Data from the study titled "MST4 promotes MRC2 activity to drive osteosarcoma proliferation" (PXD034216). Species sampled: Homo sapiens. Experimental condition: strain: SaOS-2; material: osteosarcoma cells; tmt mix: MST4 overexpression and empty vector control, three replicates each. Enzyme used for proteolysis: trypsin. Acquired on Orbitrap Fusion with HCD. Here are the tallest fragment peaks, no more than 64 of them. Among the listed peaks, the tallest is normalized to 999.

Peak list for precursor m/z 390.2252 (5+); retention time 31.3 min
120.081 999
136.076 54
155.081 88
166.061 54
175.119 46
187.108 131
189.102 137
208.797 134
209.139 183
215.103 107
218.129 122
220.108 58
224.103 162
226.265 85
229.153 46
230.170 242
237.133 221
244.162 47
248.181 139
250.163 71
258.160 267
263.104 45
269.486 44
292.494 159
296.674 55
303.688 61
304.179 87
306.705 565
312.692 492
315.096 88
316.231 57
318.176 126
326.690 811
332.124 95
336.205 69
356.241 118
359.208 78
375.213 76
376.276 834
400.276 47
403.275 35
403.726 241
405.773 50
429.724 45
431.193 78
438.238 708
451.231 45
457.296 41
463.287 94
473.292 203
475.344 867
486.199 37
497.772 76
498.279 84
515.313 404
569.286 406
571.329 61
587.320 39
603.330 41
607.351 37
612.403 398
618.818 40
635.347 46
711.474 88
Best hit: (tmt)-ERHPGS(-h2o)FDVVHVK(tmt) - 90%
Elemental formula: C83[13C]8H141N23[15N]2O22; Precursor error: +0.2 ppm; Share of listed intensity explained: 80%; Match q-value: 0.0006; Observed mass: 1946.090 Da
Fragment annotation: 376.276 -> y1, 475.344 -> y2, 612.403 -> y3, 306.705 -> y3++, 711.474 -> y4, 356.241 -> y4++, 405.773 -> y5++, 463.287 -> y6++, 571.329 -> y8++, 359.208 -> b1, 515.313 -> b2, 258.160 -> b2++, 326.690 -> b3++, 218.129 -> b3+++, 375.213 -> b4++, 403.726 -> b5++, 269.486 -> b5+++, 438.238 -> b6++, 292.494 -> b6+++, 569.286 -> b8++, 618.818 -> b9++, 635.347 -> b3-NH3, 318.176 -> b3-NH3++, 429.724 -> b6-NH3++, 155.081 -> internal-PG, 187.108 -> internal-DV-CO, 209.139 -> internal-VH-CO, 215.103 -> internal-DV, 224.103 -> internal-PGS(-h2o), 237.133 -> internal-VH, 263.104 -> internal-FD, 332.124 -> internal-S(-h2o)FD, 336.205 -> internal-VVH, 431.193 -> internal-S(-h2o)FDV, 451.231 -> internal-DVVH, 486.199 -> internal-PGS(-h2o)FD, 120.081 -> imm(F), 230.170 -> whole tag